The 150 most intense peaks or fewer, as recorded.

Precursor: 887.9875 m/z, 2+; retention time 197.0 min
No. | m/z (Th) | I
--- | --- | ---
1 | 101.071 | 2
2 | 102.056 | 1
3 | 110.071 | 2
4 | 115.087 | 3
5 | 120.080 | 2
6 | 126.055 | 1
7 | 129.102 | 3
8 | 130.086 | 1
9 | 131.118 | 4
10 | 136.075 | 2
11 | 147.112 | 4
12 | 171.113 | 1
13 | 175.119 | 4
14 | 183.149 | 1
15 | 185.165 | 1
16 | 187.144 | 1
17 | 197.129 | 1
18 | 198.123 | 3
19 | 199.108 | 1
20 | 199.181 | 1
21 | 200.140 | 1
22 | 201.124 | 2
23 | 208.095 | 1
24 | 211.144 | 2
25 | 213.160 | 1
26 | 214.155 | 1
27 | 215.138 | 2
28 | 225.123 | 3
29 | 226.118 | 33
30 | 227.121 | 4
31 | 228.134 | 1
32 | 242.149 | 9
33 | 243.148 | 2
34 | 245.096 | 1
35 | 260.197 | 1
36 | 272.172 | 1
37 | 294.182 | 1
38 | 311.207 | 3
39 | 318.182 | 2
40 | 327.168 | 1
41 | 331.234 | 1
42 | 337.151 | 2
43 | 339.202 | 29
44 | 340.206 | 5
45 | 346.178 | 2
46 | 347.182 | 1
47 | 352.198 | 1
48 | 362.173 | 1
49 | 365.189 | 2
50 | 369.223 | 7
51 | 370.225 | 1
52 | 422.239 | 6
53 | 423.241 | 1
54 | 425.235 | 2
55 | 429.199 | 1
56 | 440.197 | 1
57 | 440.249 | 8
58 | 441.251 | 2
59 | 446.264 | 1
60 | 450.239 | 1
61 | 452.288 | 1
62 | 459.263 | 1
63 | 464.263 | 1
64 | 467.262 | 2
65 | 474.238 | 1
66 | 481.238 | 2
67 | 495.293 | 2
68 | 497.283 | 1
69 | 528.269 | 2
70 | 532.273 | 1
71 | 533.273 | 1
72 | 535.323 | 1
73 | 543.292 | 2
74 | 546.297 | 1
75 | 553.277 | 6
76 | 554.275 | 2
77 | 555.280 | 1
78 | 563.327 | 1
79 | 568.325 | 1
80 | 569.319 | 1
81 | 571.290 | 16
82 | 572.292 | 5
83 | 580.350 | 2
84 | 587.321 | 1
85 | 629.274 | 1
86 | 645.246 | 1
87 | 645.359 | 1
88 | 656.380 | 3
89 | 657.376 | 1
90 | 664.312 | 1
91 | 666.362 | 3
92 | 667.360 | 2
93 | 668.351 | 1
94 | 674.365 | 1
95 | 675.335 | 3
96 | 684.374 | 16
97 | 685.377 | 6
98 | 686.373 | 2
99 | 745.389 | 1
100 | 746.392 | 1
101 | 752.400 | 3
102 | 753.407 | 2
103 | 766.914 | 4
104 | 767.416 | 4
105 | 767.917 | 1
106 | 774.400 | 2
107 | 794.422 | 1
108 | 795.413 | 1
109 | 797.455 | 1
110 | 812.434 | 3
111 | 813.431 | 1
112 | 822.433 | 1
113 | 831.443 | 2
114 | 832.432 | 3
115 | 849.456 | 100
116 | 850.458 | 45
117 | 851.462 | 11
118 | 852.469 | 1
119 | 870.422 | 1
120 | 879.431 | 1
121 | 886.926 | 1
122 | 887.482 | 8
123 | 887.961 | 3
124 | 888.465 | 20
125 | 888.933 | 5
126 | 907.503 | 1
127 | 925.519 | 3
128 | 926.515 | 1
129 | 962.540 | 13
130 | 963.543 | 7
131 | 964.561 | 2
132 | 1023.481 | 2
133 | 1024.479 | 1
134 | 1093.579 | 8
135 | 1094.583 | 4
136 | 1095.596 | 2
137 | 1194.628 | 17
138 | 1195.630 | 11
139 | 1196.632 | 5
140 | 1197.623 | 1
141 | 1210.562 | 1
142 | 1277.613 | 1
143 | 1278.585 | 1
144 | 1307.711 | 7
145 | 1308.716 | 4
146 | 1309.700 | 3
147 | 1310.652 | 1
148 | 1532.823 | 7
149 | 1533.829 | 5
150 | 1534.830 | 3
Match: LQPQITMIPPSAQPPR with an M+1 precursor (0.90)
Chemical formula: C79H132N22O22S; Matched intensity: 76%; Backbone bonds with an ion: 13 of 15; Protein match: Eukaryotic translation initiation factor 4 gamma 2 (EIF4G2, P78344); Residues: 490-505; Species: Homo sapiens
Identified fragments: imm(Q) (101.071) | y1 (175.119) | internal-IP-CO (183.149) | internal-IT-CO (187.144) | internal-IT-H2O (197.129) | internal-QP-CO (198.123) | internal-IP (211.144) | a2 (214.155) | internal-IT (215.138) | b2-NH3 (225.123) | internal-QP (226.118) | internal-QP isotope (227.121) | b2 (242.149) | y2 (272.172) | a3 (311.207) | b3 (339.202) | b3 isotope (340.206) | internal-ITM (346.178) | internal-ITM isotope (347.182) | y3-NH3 (352.198) | y3 (369.223) | y3 isotope (370.225) | y8++ (425.235) | internal-PQIT (440.249) | internal-PQIT isotope (441.251) | b4-NH3 (450.239) | internal-ITMI (459.263) | b4 (467.262) | internal-QITM (474.238) | internal-PPSAQ (481.238) | y4 (497.283) | y5 (568.325) | internal-PQITM (571.290) | internal-PQITM isotope (572.292) | b5 (580.350) | y12-H2O++ (645.359) | internal-PQITMI (684.374) | internal-PQITMI isotope (685.377) | y7 (752.400) | y7 isotope (753.407) | y14++ (766.914) | y14++ isotope (767.416) | y14++ 2nd isotope (767.917) | b7-H2O (794.422) | b7-NH3 (795.413) | b7 (812.434) | b7 isotope (813.431) | y15-NH3++ (822.433) | y8-H2O (831.443) | y8-NH3 (832.432) | y8 (849.456) | y8 isotope (850.458) | y8 2nd isotope (851.462) | y8 3rd isotope (852.469) | precursor++ (887.482) | b8-H2O (907.503) | b8 (925.519) | b8 isotope (926.515) | y9 (962.540) | y9 isotope (963.543) | y10 (1093.579) | y10 isotope (1094.583) | y11 (1194.628) | y11 isotope (1195.630) | y11 2nd isotope (1196.632) | y12 (1307.711) | y12 isotope (1308.716) | y14 (1532.823) | y14 isotope (1533.829) | y14 2nd isotope (1534.830)

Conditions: The sample comes from Homo sapiens. Sample conditions: material: cell line; strain: TYKNUCP. The proteins had been digested by trypsin. Peptide fragmentation: HCD.